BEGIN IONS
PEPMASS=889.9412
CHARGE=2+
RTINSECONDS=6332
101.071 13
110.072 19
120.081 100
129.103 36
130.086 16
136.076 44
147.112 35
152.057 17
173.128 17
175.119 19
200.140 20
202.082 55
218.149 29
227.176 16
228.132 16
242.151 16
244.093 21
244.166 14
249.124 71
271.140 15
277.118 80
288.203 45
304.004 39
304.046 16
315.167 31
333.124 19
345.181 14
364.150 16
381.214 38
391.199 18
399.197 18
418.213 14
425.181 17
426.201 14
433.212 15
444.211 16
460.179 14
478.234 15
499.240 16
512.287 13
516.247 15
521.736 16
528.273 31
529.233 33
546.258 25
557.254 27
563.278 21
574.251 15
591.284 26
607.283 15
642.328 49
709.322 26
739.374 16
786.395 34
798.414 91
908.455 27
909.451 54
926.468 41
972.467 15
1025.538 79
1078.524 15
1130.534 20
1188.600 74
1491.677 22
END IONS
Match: FESNLYVQGVNFYAK (prob. 99%)
Modified residues: none; Chemical formula: C84H119N19O24; Calculated mass: 1777.8675 Da; Error: +0.2 ppm; Share of listed intensity explained: 64%; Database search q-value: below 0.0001; Precursor neutral mass: 1777.868 Da
Matched peaks: 120.081 Imm-F; 798.414 y7; 277.118 b2; 1025.538 y9; 1188.600 y10; 249.124 a2; 202.082 internal-SN; 909.451 y8-NH3; 642.328 y5; 136.076 Imm-Y; 926.468 y8; 381.214 y3; 129.103 y1-H2O; 147.112 y1; 528.273 y4; 315.167 internal-SNL; 218.149 y2; 591.284 b5; 563.278 a5; 200.140 y2-H2O; 399.197 internal-QGVN; 391.199 y7-NH3++; 425.181 internal-NFY; 364.150 b3; 130.086 y1-NH3; 444.211 internal-ESNL; 228.132 internal-NL; 574.251 b5-NH3; 271.140 internal-GVN; 460.179 b4-H2O; 101.071 Imm-Q

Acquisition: Sample: Helicobacter cinaedi CCUG 18818 = ATCC BAA-847. Experimental condition: strain: ATCC BAA-847. Cleaved with trypsin. Spectra were acquired on Q Exactive HF.